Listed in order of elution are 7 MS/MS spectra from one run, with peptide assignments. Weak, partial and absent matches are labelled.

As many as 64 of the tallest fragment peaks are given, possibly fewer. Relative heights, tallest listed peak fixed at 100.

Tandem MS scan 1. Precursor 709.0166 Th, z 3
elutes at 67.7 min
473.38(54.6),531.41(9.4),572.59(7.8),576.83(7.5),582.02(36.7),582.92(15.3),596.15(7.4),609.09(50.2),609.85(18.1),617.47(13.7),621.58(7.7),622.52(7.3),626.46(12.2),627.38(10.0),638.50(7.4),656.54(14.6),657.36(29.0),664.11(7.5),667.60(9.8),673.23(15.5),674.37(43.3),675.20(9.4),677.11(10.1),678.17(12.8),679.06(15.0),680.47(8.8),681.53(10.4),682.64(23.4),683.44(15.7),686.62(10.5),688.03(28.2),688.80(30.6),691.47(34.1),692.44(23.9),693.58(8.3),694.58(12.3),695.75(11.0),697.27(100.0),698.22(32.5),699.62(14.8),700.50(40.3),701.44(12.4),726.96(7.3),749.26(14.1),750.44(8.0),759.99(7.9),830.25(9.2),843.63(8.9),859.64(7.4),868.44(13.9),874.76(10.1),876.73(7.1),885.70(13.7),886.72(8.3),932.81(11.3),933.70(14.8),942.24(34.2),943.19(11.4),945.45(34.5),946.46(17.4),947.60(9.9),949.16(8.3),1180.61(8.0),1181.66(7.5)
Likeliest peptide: (cam)-NALISHLDGTTPVC(cam)EDIGR
Chance of being right: 35%
What each peak is: y8 2+ = 473.38, b10-H2O 2+ = 531.41, b11-H2O 2+ = 582.02, b13 2+ = 688.80, y6 = 749.26, y6 iso1 = 750.44, b14-H2O 2+ = 759.99, y16 2+ = 885.70, y17 2+ = 942.24, y8 = 945.45, y8 iso1 = 946.46, b11 = 1180.61, b11 iso1 = 1181.66

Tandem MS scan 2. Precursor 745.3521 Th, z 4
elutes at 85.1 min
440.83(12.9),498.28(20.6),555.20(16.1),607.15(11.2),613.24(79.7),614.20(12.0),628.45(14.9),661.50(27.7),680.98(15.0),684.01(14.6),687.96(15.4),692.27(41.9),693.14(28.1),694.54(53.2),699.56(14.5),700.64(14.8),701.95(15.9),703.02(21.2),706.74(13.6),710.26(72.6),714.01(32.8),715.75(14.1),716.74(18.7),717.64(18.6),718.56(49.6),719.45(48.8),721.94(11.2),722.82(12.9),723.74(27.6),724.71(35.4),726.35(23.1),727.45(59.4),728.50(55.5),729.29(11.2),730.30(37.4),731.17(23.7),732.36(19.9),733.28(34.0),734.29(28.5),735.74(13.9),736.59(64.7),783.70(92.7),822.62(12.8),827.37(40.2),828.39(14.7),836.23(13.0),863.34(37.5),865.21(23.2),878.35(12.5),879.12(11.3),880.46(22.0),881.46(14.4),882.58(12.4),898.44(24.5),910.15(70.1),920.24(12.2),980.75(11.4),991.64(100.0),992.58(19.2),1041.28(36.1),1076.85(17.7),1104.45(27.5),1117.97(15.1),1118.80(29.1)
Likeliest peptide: LDH(cam)YEKPELSLGSYEYVATLDYC(cam)R
Chance of being right: 10%
Next best: (cam)-LDHYEKPELSLGSYEYVATLDYC(cam)R [10%]; LDHYEKPELSLGSYE(cam)YVATLDYC(cam)R [5%]
Too few site-determining ions to place the modification firmly.
What each peak is (best match): y3 = 498.28, y4 = 613.24, y4 iso1 = 614.20, b17 3+ = 694.54, y5 = 726.35, y6 = 827.37, y6 iso1 = 828.39, y7 = 898.44, b15 2+ = 910.15, b16 2+ = 991.64, b17 2+ = 1041.28, b18 2+ = 1076.85

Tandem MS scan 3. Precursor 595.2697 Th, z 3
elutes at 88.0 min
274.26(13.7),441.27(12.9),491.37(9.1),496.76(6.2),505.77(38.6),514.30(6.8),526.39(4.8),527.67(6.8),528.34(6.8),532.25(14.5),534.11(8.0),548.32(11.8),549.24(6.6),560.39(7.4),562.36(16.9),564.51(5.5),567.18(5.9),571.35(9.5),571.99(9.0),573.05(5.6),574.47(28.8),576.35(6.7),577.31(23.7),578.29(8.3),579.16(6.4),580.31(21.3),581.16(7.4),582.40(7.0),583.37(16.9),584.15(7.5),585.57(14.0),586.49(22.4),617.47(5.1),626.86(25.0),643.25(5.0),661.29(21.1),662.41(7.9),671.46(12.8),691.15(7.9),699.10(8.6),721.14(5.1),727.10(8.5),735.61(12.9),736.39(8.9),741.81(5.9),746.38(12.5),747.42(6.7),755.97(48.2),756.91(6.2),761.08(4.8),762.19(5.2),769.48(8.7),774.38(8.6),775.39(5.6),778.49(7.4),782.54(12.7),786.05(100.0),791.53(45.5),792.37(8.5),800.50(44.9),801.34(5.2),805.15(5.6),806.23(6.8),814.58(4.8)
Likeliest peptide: AIEEGTLEEIEEEVR with a calcium ion in place of two protons (+37.947 Da) (unlocalised)
Chance of being right: 90%
What each peak is: y2 = 274.26, b8 2+ = 441.27, b9 2+ = 505.77, y4 = 532.25, b10 2+ = 562.36, y9-H2O 2+ or b6-H2O = 583.37, b11 2+ = 626.86, y5 = 661.29, y5 iso1 = 662.41, y11 2+ = 671.46, b13 2+ = 755.97, y6 = 774.38, y6 iso1 = 775.39, y13-H2O 2+ = 791.53, y13 2+ = 800.50

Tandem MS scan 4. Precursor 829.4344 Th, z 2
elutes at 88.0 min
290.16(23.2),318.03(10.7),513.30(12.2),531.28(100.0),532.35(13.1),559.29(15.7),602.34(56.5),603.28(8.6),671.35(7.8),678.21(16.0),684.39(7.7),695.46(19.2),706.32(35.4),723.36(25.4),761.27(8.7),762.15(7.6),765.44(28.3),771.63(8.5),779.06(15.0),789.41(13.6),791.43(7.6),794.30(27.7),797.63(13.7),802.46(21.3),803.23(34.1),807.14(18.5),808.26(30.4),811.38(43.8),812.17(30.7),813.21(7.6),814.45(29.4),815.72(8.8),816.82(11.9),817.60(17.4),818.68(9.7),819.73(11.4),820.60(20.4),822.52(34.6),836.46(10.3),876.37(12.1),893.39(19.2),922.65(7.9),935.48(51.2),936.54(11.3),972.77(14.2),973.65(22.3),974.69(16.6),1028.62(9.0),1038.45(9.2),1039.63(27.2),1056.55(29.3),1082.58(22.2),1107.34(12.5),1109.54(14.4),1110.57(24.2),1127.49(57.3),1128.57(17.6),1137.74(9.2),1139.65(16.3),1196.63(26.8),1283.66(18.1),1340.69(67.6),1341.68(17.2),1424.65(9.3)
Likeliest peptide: (cam)-FLGSGGFIGYAPSLSK
Chance of being right: 60%
What each peak is: a2 = 290.16, b2 = 318.03, y5-H2O = 513.30, y5 = 531.28, y5 iso1 = 532.35, y6 = 602.34, y6 iso1 = 603.28, b7 = 723.36, y7 = 765.44, p-H2O 2+ = 820.60, y8 = 822.52, b8 = 836.46, b9 = 893.39, y9 = 935.48, y9 iso1 = 936.54, b10-H2O = 1038.45, b10 = 1056.55, y10 = 1082.58, b11-H2O = 1109.54, b11 = 1127.49, b11 iso1 = 1128.57, y11 = 1139.65, y12 = 1196.63, y13 = 1283.66, y14 = 1340.69, y14 iso1 = 1341.68, b14 = 1424.65

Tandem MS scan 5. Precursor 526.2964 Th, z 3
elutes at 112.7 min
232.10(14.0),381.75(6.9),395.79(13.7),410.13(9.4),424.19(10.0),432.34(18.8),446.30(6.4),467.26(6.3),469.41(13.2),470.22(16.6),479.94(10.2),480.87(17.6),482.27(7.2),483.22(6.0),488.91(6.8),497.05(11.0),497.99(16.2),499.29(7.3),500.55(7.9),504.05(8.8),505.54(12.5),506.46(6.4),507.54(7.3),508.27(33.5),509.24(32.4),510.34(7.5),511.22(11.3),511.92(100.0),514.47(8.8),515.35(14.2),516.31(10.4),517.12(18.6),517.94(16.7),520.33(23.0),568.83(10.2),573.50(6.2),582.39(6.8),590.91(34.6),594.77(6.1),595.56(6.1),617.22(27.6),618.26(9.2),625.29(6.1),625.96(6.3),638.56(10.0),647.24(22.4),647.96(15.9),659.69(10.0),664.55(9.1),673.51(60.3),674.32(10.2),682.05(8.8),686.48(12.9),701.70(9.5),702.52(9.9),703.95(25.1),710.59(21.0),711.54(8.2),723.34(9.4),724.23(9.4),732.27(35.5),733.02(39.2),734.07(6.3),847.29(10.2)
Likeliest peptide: LGLLGLANTLVIEGR + a calcium ion in place of two protons (+37.947 Da) (site open)
Chance of being right: 90%
What each peak is: y2 = 232.10, y8 2+ = 470.22, y4 = 511.92, y11 2+ = 590.91, b7 or y12-H2O 2+ = 638.56, y12 2+ = 647.24, b13-H2O 2+ = 664.55, b13 2+ = 673.51, y13 2+ = 703.95, y14 2+ = 732.27

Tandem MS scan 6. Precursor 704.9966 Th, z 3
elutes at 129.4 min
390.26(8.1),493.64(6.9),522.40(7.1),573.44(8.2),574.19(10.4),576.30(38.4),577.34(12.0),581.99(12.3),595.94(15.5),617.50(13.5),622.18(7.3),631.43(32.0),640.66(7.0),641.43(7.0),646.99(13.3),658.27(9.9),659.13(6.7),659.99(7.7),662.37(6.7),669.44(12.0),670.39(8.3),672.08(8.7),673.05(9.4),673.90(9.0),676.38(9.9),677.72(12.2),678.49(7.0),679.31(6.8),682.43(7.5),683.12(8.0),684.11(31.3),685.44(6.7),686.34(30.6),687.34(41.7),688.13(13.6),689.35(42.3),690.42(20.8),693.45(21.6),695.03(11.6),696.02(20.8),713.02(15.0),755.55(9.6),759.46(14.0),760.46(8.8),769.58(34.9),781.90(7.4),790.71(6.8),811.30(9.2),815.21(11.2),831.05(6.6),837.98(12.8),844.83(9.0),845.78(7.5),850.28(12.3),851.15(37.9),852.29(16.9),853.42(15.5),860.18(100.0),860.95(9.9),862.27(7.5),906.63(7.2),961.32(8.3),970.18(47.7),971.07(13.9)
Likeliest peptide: SSGYPLTIEGFAYLWSGAR with a calcium ion in place of two protons (+37.947 Da) (unlocalised)
Chance of being right: 40%
What each peak is: y4 = 390.26, b9 2+ = 493.64, b10 2+ = 522.40, y5 = 576.30, y5 iso1 = 577.34, b11 2+ = 595.94, b12 2+ = 631.43, y6 = 689.35, y6 iso1 = 690.42, b13 2+ = 713.02, b14 2+ = 769.58, y14 2+ = 811.30, y15 2+ = 860.18, y17 2+ or b18 2+ = 970.18

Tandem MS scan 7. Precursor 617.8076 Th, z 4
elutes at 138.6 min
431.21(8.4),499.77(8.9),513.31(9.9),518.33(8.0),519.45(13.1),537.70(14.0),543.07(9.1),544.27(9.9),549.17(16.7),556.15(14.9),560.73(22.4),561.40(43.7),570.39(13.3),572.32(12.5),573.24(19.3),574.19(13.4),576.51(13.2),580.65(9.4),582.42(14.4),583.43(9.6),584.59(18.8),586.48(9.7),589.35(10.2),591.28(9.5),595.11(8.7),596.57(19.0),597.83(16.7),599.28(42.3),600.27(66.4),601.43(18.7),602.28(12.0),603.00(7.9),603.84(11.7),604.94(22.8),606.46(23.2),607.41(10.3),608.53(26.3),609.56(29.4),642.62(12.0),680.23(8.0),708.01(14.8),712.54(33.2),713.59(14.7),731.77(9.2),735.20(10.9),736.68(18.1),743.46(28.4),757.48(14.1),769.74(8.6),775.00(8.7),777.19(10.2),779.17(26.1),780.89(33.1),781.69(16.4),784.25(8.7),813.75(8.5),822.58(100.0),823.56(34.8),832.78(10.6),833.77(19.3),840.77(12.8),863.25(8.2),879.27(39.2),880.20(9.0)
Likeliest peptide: KAEALAQISAAFEDLEQALQQR plus a calcium ion in place of two protons (+37.947 Da), site not determined
Chance of being right: 40%
What each peak is: y3 = 431.21, b5 = 513.31, b6 = 584.59, y11 2+ = 708.01, b7 = 712.54, b7 iso1 = 713.59, y6 or y12 2+ = 743.46, y13 2+ = 779.17, y14 2+ = 822.58, y15 2+ = 879.27

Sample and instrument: The sample material stems from Rattus norvegicus. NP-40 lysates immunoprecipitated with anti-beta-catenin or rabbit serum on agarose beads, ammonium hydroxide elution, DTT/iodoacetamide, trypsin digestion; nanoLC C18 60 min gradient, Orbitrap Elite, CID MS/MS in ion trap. Cleaved with trypsin. The mass spectrometer used was LTQ Orbitrap Elite, with CID as the fragmentation method. Fragment tolerance: 0.5 m/z.